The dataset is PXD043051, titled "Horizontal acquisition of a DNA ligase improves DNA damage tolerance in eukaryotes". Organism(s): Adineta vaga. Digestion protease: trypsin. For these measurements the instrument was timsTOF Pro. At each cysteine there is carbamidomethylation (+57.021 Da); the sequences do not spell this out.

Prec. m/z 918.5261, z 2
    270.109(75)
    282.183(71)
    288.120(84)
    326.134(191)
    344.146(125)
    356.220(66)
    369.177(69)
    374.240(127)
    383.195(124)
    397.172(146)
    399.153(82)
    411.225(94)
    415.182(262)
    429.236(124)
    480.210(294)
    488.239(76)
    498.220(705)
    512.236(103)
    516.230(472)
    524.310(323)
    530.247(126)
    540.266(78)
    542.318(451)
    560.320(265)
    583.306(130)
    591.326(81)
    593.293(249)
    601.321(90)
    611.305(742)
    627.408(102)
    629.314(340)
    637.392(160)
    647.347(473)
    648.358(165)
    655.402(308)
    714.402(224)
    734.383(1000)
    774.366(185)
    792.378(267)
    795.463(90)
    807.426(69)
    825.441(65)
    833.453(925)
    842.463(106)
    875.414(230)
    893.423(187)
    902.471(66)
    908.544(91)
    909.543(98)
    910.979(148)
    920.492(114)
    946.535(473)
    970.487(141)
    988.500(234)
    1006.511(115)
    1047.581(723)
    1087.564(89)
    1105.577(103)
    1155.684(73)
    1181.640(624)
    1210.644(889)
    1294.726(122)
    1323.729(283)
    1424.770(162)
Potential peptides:
1. LSVLELPEIQPLLEDK, 85%
Elemental formula: C84H142N18O27 | Precursor mass error: +4.6 ppm | Share of listed intensity explained: 17% | Bond coverage: 4 of 15 | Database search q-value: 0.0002 | Neutral mass: 1835.038 Da | Order not fixed by the main ion series: L1-E5, P7-I9, P11-K16
Ion assignments:
- b3-H2O, 282.18
- b5-H2O, 524.31
- b5, 542.32
- y10 2+, 591.33
- a6, 627.41
- b6-H2O, 637.39
- b6, 655.40
- y6, 714.40
- y7-NH3, 825.44
- y7, 842.46
- y10, 1181.64
- y11, 1294.73